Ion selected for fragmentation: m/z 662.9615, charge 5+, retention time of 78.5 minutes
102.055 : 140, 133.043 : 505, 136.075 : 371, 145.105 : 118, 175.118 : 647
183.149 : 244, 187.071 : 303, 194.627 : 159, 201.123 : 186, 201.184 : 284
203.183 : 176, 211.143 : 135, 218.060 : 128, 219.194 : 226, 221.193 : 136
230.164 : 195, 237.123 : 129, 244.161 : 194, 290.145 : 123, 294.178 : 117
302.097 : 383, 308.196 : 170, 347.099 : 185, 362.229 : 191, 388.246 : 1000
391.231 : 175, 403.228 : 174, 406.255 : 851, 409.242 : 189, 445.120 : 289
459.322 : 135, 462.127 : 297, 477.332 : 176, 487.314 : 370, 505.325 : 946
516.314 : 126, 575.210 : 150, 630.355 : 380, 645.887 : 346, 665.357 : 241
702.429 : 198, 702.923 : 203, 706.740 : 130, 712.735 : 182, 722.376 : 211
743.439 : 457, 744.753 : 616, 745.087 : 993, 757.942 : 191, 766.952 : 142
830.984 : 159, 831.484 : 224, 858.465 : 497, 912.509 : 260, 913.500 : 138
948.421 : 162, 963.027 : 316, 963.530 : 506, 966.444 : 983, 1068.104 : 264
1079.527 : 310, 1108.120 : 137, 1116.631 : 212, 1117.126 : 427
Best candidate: [iTRAQ8plex]-TVC[Carbamidomethyl]GEDLPPLTYEQLK[iTRAQ8plex]DLNLLDR, probability 0.99
Theoretical neutral mass: 3309.7740 Da
Explained intensity: 77%
Cleavages seen: 19 of 22
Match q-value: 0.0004
Protein match: Lanosterol 14-alpha demethylase (Cyp51a1, Q64654)
Position in protein: 343-365
Ion assignments:
102.055 : 140 Imm-E, 133.043 : 505 Imm-C(cam), 136.075 : 371 Imm-Y, 145.105 : 118 unknown, 175.118 : 647 y(1)+
183.149 : 244 int. LP-CO, 187.071 : 303 int. GE, 194.627 : 159 unknown, 201.123 : 186 unknown, 201.184 : 284 unknown
203.183 : 176 unknown, 211.143 : 135 int. LP, 218.060 : 128 int. C[Carbamidomethyl]G, 219.194 : 226 unknown, 221.193 : 136 unknown
230.164 : 195 unknown, 237.123 : 129 unknown, 244.161 : 194 unknown, 290.145 : 123 y(2)+, 294.178 : 117 unknown
302.097 : 383 int. GED, 308.196 : 170 int. LPP, 347.099 : 185 int. C[Carbamidomethyl]GE, 362.229 : 191 unknown, 388.246 : 1000 unknown
391.231 : 175 unknown, 403.228 : 174 y(3)+, 406.255 : 851 b(1)+, 409.242 : 189 int. PPLT, 445.120 : 289 unknown
459.322 : 135 unknown, 462.127 : 297 int. C[Carbamidomethyl]GED, 477.332 : 176 a(2)+, 487.314 : 370 b(2)-H2O+, 505.325 : 946 b(2)+
516.314 : 126 y(4)+, 575.210 : 150 unknown, 630.355 : 380 y(5)+, 645.887 : 346 y(8)++, 665.357 : 241 b(3)+
702.429 : 198 y(9)++, 702.923 : 203 y(9)++ isotope, 706.740 : 130 unknown, 712.735 : 182 unknown, 722.376 : 211 b(4)+
743.439 : 457 y(6)+, 744.753 : 616 y(16)+++, 745.087 : 993 y(16)+++ isotope, 757.942 : 191 y(10)-NH3++, 766.952 : 142 unknown
830.984 : 159 y(11)++, 831.484 : 224 y(11)++ isotope, 858.465 : 497 y(7)+, 912.509 : 260 y(12)++, 913.500 : 138 unknown
948.421 : 162 b(6)-H2O+, 963.027 : 316 y(13)++, 963.530 : 506 y(13)++ isotope, 966.444 : 983 b(6)+, 1068.104 : 264 y(15)++
1079.527 : 310 b(7)+, 1108.120 : 137 y(16)-NH3++, 1116.631 : 212 y(16)++, 1117.126 : 427 y(16)++ isotope

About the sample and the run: Species: Rattus rattus. Sample details: material: INS-1E insulinoma cells; strain: INS-1E. Cleaved with trypsin. The mass spectrometer used was LTQ Orbitrap Velos, with HCD as the fragmentation method.